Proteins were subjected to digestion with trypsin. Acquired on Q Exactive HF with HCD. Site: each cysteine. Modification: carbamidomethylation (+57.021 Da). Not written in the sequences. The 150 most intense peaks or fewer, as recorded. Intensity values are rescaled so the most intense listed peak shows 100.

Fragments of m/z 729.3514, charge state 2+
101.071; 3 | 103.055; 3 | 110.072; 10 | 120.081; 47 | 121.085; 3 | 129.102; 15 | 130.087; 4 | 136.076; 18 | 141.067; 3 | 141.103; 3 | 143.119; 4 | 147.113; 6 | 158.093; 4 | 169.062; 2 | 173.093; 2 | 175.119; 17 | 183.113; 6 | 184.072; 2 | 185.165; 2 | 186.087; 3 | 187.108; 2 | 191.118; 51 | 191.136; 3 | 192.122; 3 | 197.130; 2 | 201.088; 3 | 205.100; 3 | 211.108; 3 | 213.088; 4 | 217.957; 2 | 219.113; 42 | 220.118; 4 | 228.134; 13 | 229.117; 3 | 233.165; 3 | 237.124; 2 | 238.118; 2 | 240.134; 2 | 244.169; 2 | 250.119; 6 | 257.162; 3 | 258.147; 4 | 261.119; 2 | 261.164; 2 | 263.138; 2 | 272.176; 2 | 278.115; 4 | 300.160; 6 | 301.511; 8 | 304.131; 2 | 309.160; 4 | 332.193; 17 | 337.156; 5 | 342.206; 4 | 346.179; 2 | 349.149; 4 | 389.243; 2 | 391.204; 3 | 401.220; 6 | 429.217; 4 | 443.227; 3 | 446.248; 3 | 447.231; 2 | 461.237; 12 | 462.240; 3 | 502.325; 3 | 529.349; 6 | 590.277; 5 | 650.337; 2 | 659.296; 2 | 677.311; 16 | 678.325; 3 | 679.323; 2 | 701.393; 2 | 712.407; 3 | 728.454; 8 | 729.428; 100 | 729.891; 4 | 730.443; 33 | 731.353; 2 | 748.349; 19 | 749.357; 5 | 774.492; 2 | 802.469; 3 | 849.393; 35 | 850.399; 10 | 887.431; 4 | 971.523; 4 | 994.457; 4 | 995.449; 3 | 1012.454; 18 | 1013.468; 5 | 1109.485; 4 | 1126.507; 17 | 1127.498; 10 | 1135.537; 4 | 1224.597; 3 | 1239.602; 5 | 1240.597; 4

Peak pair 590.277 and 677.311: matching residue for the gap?
The spacing comes out at 87.034. That corresponds to serine (S), residue mass 87.032.

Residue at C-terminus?
Residue: lysine (K).

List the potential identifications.
AFLNYTASEEGQK
Probability: 0.99

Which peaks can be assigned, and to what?
101.071 [Imm-Q], 120.081 [Imm-F], 121.085 [Imm-F 13C], 129.102 [y_1-18], 130.087 [y_1-17], 136.076 [Imm-Y], 147.113 [y_1], 158.093 [int GQ-28], 173.093 [int TA], 186.087 [int GQ], 191.118 [a_2], 192.122 [a_2 13C], 219.113 [b_2], 220.118 [b_2 13C], 228.134 [int LN], 250.119 [int NY-28], 257.162 [y_2-18], 258.147 [y_2-17], 278.115 [int NY], 332.193 [b_3], 429.217 [b_4-17], 443.227 [y_4-18], 446.248 [b_4], 461.237 [y_4], 462.240 [y_4 13C], 590.277 [y_5], 659.296 [y_6-18], 677.311 [y_6], 748.349 [y_7], 749.357 [y_7 13C], 849.393 [y_8], 850.399 [y_8 13C], 994.457 [y_9-18], 1012.454 [y_9], 1109.485 [b_10-17], 1126.507 [b_10], 1239.602 [y_11], 1240.597 [y_11 13C]

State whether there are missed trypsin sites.
No missed sites.

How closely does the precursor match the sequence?
We calculate m/z 729.3490, so the error is +3.3 ppm.